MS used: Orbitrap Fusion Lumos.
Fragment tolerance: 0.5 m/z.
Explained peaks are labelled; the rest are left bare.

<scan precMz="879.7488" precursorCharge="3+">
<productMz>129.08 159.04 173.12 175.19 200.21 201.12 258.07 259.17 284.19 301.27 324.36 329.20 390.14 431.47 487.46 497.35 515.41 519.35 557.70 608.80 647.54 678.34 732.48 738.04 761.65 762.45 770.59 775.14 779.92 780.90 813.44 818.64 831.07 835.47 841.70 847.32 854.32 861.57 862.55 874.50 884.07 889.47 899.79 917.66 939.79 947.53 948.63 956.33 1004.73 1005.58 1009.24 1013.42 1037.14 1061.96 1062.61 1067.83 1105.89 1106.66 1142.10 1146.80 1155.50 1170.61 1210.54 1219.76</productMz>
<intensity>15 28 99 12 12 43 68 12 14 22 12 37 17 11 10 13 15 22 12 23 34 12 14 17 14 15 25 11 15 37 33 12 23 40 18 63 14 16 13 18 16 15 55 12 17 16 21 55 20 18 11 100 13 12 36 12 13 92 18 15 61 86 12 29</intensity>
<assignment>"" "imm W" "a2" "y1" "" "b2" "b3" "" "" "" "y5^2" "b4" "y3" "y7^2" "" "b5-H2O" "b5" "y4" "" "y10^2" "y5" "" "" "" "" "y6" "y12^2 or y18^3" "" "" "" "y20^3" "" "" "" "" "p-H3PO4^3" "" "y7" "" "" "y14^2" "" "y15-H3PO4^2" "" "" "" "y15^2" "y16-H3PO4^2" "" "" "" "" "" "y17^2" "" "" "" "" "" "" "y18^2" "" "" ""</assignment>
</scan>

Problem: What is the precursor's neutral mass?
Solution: It is 2636.225 Da, since (m/z − 1.00728) × 3 gives that value.

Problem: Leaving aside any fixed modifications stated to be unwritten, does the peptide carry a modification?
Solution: Yes, it bears phosphorylation on S12.

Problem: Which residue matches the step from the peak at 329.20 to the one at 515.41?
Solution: Spacing 186.21 -> tryptophan (W), residue mass 186.08.

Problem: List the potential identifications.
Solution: SLGAWNLENLRS(ph)PEEVDKESQR
Conf.: 0.99
Next best: none in contention

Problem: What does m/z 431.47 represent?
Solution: At m/z 431.47: y7^2, corresponding to the last 7 residues (VDKESQR), charge 2+.